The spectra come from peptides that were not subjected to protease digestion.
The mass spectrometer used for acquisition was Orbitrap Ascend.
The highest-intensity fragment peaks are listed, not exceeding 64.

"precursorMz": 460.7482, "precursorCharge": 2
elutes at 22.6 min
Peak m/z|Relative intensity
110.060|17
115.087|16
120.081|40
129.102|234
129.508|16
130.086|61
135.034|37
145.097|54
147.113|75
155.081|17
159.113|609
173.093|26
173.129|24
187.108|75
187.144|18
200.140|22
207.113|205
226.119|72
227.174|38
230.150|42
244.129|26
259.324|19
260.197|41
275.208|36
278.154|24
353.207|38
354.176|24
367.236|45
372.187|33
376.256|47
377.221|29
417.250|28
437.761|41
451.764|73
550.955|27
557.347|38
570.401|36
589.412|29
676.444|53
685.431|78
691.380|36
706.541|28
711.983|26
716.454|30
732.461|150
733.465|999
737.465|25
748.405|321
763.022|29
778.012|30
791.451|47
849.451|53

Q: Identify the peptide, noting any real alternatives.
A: ATGNTVVMK - 0.99

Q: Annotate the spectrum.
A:
y7	748.405
y1-H2O	129.102
y1	147.113
y1-NH3	130.086
a2	145.097
y8	849.451
y6	691.380
y3	377.221
b2	173.093
y2	278.154
b2-H2O	155.081

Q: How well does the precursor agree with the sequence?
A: Calculated m/z 460.7471 implies an error of +2.3 ppm.

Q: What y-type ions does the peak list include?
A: y1, y2, y3, y6, y7 and y8.

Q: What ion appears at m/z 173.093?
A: Peak at m/z 173.093, assigned b2: the first 2 residues (AT), charge 1+.